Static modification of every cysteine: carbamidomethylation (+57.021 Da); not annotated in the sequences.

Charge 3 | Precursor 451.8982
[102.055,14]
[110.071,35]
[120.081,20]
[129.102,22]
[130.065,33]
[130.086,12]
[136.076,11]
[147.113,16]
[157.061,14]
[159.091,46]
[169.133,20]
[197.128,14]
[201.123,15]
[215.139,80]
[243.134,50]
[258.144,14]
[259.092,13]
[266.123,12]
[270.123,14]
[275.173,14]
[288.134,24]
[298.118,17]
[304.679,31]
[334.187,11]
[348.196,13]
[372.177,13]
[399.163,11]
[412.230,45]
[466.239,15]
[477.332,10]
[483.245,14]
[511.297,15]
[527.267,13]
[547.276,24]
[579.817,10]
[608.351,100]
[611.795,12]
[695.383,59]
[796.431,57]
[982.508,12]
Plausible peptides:
1. LEEWTSPVHQK (near certain, 99%)
Modified residues: none | Molecular formula: C61H92N16O19 | Calculated mass: 1352.6725 Da | Precursor error: +0.2 ppm | Backbone bonds with an ion: 9 of 10 | Cleavage: one end was not made by the enzyme | Residues the ladder does not order: L1-E2
Assignments: 147.113: y1 | 275.173: y2 | 412.230: y3 | 511.297: y4 | 608.351: y5 | 304.679: y5++ | 695.383: y6 | 348.196: y6++ | 796.431: y7 | 982.508: y8 | 243.134: b2 | 372.177: b3 | 129.102: y1-H2O | 130.086: y1-NH3 | 258.144: y2-NH3 | 483.245: y8-NH3++ | 547.276: y9-H2O++ | 611.795: y10-H2O++ | 215.139: a2 | 169.133: int PV-CO | 197.128: int PV | 259.092: int EE | 266.123: int HQ | 270.123: int WT-H2O | 288.134: int WT | 334.187: int PVH | 102.055: immonium E | 110.071: immonium H | 159.091: immonium W

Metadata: Recorded for this sample: run type: standard; material: synthetic tryptic peptide pool. The instrument was Orbitrap Fusion ETD, and the fragmentation method was HCD. The sample consists of synthetic peptides.